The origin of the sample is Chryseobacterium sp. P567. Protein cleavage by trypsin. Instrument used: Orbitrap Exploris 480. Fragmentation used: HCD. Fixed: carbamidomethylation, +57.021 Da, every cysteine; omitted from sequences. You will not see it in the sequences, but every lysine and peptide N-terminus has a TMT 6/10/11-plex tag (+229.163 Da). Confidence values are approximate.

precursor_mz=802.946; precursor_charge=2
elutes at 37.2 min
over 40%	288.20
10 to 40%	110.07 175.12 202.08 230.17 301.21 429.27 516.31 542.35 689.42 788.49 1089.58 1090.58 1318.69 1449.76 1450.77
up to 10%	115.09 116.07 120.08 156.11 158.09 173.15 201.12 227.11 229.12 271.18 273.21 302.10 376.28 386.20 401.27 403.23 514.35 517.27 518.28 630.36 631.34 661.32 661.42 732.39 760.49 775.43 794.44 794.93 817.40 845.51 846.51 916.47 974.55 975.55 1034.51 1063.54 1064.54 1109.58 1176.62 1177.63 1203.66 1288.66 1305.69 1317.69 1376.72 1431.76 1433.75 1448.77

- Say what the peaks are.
  175.12 (y1); 288.20 (y2); 403.23 (y3); 516.31 (y4); 631.34 (y5); 817.40 (y7); 916.47 (y8); 1063.54 (y9); 1176.62 (y10); 301.21 (b1); 429.27 (b2); 542.35 (b3); 689.42 (b4); 788.49 (b5); 845.51 (b6); 974.55 (b7); 1089.58 (b8); 1317.69 (b10); 158.09 (y1-NH3); 271.18 (y2-NH3); 386.20 (y3-NH3); 273.21 (a1); 401.27 (a2); 514.35 (a3); 661.42 (a4); 760.49 (a5); 794.44 (precursor-NH3 2+); 201.12 (int. DI-CO); 229.12 (int. DI); 302.10 (int. GED); 120.08 (Imm-F); 230.17 (tag ion)

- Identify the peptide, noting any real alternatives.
  AQLFVGEDIDLR (prob. 99%)

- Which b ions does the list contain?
  b1, b2, b3, b4, b5, b6, b7, b8 and b10.

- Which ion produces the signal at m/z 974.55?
  At m/z 974.55 the ion is b7, which denotes the first 7 residues (AQLFVGE), charge 1+.

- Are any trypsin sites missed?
  No missed cleavages.